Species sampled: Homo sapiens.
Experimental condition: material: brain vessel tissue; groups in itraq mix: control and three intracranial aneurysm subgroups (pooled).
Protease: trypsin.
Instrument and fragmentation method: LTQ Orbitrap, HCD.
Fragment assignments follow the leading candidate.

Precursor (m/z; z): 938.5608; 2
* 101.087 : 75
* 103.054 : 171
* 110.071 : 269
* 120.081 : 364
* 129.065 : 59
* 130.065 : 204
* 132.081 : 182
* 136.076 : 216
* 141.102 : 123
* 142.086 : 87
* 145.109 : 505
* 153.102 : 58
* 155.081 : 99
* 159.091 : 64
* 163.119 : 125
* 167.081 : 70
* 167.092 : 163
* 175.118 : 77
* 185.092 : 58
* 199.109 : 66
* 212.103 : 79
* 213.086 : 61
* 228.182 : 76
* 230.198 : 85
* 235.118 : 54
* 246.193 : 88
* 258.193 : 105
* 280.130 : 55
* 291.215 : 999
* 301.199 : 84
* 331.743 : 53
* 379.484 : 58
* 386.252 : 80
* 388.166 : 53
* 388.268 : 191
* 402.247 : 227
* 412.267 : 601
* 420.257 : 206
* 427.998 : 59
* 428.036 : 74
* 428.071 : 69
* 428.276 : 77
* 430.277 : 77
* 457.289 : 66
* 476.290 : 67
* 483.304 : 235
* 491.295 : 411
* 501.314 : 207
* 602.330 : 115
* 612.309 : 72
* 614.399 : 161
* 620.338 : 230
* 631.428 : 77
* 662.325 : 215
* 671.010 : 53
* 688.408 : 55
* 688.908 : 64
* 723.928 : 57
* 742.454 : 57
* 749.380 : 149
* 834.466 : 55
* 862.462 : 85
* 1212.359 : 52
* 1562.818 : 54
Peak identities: 291.215 y1+ +K(+144.10) | 420.257 y2+ +E | 491.295 y3+ +A | 620.338 y4+ +E | 749.380 y5+ +E | 862.462 y6+ +L | 688.408 y9++ +LQK(+144.10) | 723.928 y10++ +A | 258.193 b1+ +(+144.10)-L | 430.277 b3+ +AT | 501.314 b4+ +A | 614.399 b5+ +L | 742.454 b6+ +Q | 402.247 y2-H2O+ | 602.330 y4-H2O+ | 412.267 b3-H2O+ | 483.304 b4-H2O+ | 230.198 a1+ | 145.109 intact tag | 688.908 y9++ iso1
Proposed peptide: (+144.10)-LATALQK(+144.10)LEEAEK(+144.10) (confidence 99%)
Modifications: an iTRAQ 4-plex tag on the N-terminus, an iTRAQ 4-plex tag on K7 and an iTRAQ 4-plex tag on K13
Calculated monoisotopic mass: 1875.1042 Da
Precursor mass error: +1.5 ppm
Explained intensity: 51%
Backbone bonds with an ion: 11 of 12
Measured neutral mass: 1875.107 Da